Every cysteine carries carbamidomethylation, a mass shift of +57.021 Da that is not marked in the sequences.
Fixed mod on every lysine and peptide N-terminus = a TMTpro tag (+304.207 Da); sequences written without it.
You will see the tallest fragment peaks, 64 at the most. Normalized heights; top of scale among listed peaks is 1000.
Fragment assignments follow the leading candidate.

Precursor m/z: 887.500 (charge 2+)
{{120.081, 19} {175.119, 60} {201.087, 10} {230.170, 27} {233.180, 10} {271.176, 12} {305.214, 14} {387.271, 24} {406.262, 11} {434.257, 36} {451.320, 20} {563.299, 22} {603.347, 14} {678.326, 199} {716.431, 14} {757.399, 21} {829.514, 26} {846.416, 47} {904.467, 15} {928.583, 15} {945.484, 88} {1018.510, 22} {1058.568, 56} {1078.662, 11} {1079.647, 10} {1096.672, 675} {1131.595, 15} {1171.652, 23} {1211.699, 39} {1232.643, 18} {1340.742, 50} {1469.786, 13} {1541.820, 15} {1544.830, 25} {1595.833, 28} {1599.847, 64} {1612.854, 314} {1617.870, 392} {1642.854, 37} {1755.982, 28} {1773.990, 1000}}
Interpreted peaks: {"y1+": 175.119, "y2-NH3+": 271.176, "tag ion": 305.214, "y3+": 387.271, "a1+": 406.262, "b1+": 434.257, "b2+": 563.299, "y5+": 603.347, "b3+": 678.326, "y6+": 716.431, "y7+": 829.514, "b5+": 846.416, "y8+": 928.583, "b6+": 945.484, "b7+": 1058.568, "y10-H2O+": 1078.662, "y10-NH3+": 1079.647, "y10+": 1096.672, "b8+": 1171.652, "y11+": 1211.699, "y12+": 1340.742, "precursor+": 1773.990}
Suggested sequence: EEDPAVLISEVLR (0.99)
Calculated mass: 1772.9845 Da | Intensity explained: 69% | Bonds covered: 9 of 12 | Measured neutral mass: 1772.985 Da | Order not fixed by the main ion series: P4-A5, S9-E10, V11-L12

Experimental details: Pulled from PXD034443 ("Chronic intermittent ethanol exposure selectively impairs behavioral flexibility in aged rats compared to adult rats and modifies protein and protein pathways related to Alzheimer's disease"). The sample was obtained from Rattus norvegicus. The sample: material: hippocampus; time: young adult (8 weeks old at start); tmt mix: ethanol gavage and water gavage rats; fraction: 17. The proteins underwent trypsin digestion. MS/MS acquired on Q Exactive HF.